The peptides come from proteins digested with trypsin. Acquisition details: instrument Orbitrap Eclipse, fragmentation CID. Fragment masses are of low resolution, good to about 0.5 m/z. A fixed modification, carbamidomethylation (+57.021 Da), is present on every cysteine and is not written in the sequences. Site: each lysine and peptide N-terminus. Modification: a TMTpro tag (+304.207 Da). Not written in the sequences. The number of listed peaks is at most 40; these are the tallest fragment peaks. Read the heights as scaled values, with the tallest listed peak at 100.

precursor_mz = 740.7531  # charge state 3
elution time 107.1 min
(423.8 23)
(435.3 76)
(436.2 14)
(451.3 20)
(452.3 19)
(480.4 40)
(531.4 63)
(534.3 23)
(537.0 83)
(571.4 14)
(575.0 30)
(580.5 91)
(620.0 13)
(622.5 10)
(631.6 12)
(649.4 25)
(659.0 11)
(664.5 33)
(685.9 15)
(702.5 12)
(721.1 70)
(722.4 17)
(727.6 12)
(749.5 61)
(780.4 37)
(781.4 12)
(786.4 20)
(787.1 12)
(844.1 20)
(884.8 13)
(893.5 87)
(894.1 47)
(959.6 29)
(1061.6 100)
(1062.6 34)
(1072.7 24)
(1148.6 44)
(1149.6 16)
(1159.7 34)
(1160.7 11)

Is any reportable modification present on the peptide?
No modifications to list.

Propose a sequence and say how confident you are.
* FPSLPILSPALMDVPYR (high)

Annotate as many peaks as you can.
ion	m/z
y3	435.3
y4	534.3
y5	649.4
y6	780.4
y7	893.5
y9	1061.6
y9++	531.4
y10	1148.6
y10++	575.0
y11++	631.6
b4	749.5
b5++	423.8
b6	959.6
b7	1072.7
b8	1159.7
b8++	580.5
b10++	664.5
b11++	721.1
b12++	786.4
b13++	844.1
y11-H2O++	622.5
y13-H2O++	727.6
b8-H2O++	571.4
b9-H2O++	620.0
b14-H2O++ or y16++	884.8
y3 iso1	436.2
y6 iso1	781.4
y9 iso1	1062.6
y10 iso1	1149.6
b8 iso1	1160.7